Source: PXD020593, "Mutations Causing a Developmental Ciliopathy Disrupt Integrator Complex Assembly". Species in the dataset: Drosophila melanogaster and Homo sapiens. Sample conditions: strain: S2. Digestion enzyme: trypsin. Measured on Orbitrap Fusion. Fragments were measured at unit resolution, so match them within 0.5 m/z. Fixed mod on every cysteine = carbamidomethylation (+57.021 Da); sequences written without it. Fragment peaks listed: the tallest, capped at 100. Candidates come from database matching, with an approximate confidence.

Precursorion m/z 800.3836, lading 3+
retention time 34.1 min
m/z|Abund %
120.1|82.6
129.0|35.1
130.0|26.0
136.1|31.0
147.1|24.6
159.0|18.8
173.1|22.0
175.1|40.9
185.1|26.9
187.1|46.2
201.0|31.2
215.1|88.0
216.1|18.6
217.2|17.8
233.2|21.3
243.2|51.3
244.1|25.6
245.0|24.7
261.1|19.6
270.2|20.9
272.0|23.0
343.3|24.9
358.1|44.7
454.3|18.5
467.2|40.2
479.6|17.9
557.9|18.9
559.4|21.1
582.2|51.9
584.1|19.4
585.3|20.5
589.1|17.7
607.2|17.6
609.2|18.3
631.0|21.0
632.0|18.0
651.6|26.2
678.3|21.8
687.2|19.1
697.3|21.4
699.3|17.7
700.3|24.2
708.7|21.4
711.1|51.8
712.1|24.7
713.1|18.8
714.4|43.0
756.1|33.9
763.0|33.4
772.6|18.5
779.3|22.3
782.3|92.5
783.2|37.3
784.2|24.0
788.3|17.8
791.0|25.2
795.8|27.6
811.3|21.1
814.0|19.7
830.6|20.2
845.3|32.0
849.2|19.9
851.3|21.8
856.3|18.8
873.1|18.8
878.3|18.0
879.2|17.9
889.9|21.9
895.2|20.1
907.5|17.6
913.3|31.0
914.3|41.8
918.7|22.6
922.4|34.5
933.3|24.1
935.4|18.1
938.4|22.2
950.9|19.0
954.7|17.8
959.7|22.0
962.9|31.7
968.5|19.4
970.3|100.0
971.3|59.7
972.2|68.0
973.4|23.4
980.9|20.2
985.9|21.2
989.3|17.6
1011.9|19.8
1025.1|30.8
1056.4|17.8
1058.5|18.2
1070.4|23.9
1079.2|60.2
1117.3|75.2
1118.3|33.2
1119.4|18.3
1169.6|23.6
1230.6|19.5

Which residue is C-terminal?
Arginine (R).

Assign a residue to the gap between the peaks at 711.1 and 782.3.
A residue mass of 71.0, that of alanine (A), matches the observed gap of 71.2.

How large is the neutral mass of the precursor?
2398.129 Da. Working: subtract the proton mass 1.00728 from the m/z, then multiply by 3.

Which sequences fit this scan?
{"IEDVENVKELLFGMAEDYER": "99%"}

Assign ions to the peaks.
175.1  y1
467.2  y3
582.2  y4
711.1  y5
782.3  y6
913.3  y7
970.3  y8
1117.3  y9
559.4  y9(2+)
1230.6  y10
907.5  y15(2+)
972.2  y16(2+)
1079.2  y18(2+)
763.0  y19(3+)
243.2  b2
358.1  b3
700.3  b6
1056.4  b9
1169.6  b10
585.3  b10(2+)
845.3  b15(2+)
215.1  a2
120.1  imm(F)
136.1  imm(Y)
712.1  y5 M+1
783.2  y6 M+1
971.3  y8 M+1
1118.3  y9 M+1

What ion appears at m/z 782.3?
m/z 782.3, ion y6, the last 6 residues (AEDYER), charge 1+.

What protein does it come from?
Drosophila dodeca-satellite protein 1 (Dp1, Q9U982, Drosophila melanogaster), residues 1198 to 1217.

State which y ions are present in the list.
y1, y3, y4, y5, y6, y7, y8, y9, y10, y15, y16, y18 and y19.